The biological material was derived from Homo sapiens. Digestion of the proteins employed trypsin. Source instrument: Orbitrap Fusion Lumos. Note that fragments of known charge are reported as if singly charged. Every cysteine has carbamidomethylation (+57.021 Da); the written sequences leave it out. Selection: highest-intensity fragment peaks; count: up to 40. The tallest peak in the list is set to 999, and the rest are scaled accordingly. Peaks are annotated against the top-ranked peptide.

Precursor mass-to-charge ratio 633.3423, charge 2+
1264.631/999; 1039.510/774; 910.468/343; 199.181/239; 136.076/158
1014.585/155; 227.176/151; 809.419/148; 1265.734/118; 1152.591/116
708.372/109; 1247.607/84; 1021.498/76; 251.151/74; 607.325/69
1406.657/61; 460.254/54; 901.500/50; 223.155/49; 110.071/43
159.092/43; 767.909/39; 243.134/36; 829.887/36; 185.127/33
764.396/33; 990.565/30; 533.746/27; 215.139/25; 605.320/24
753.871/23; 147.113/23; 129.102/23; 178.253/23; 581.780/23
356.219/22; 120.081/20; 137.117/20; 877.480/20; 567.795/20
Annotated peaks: y1+ (185.127), y3+ (460.254), y4+ (607.325), y5+ (708.372), y6+ (809.419), y7+ (910.468), y8+ (1039.510), y9+ (1152.591), b2+ (227.176), b3+ (356.219), y8-H2O+ (1021.498), y9-H2O++ (567.795), a2+ (199.181), internal-LE-CO (215.139), internal-LE (243.134), F immonium (120.081)
Likeliest peptide: ILETTTFFQR[+10.0083]
Confidence in the match: near certain, 99%
Other possibilities: none close
Modified residues: a heavy SILAC label on R10
Formula: C52[13C]6H90N10[15N]4O17
Calculated mass: 1264.6691 Da
Precursor error: +0.7 ppm
Backbone bonds with an ion: 8 of 9
Protein: UDP-glucose:glycoprotein glucosyltransferase 1 (UGGT1, Q9NYU2)
Location: 659-668
Organism: Homo sapiens